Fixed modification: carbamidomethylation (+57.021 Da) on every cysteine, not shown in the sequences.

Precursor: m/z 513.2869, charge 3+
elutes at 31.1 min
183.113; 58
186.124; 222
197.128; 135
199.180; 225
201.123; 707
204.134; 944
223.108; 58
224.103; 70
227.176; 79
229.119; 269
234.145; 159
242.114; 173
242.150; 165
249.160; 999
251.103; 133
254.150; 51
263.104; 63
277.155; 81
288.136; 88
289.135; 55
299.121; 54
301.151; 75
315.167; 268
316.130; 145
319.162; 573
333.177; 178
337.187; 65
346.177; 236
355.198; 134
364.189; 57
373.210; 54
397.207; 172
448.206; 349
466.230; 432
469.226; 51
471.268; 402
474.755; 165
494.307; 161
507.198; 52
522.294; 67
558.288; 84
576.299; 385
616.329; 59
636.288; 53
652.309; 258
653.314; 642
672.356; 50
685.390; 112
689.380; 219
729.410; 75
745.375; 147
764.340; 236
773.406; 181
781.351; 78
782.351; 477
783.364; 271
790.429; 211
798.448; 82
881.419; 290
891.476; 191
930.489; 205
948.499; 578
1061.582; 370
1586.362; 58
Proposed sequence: LYSILGTTLKDEGK, probability 99%
Modifications: none; Mass error: -0.7 ppm; Intensity explained: 54%; Bonds covered: 11 of 13; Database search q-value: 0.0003; Protein match: WD repeat-containing protein 1 (WDR1, O75083); Measured neutral mass: 1536.839 Da; Residues whose order the peaks leave open: L1-Y2, G13-K14
Fragment annotation:
183.113: int(SI-H2O)
186.124: y2-H2O+
199.180: int(IL-CO)
201.123: int(SI)
204.134: y2+
223.108: int(YS-CO)
227.176: int(IL)
249.160: a2+
251.103: int(YS)
277.155: b2+
315.167: y3-H2O+
333.177: y3+
346.177: b3-H2O+
364.189: b3+
373.210: int(LGTT)
448.206: y4+
474.755: y9++
522.294: y10-H2O++
558.288: y5-H2O+
576.299: y5+
672.356: y6-NH3+
689.380: y6+
773.406: y7-NH3+
790.429: y7+
891.476: y8+
930.489: y9-H2O+
948.499: y9+
1061.582: y10+
Probably mixed in: AAVEWFDGK, charge 2, m/z 511.75; its peaks: b3+ 242.150, y3+ 319.162, y4+ 466.230, y5+ 652.309, y6+ 781.351

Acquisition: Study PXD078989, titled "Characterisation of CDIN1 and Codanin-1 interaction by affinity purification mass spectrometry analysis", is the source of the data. In terms of species, the sample is from Homo sapiens. The proteins were cleaved with trypsin. The instrument in this experiment was Q Exactive; ions were fragmented by HCD.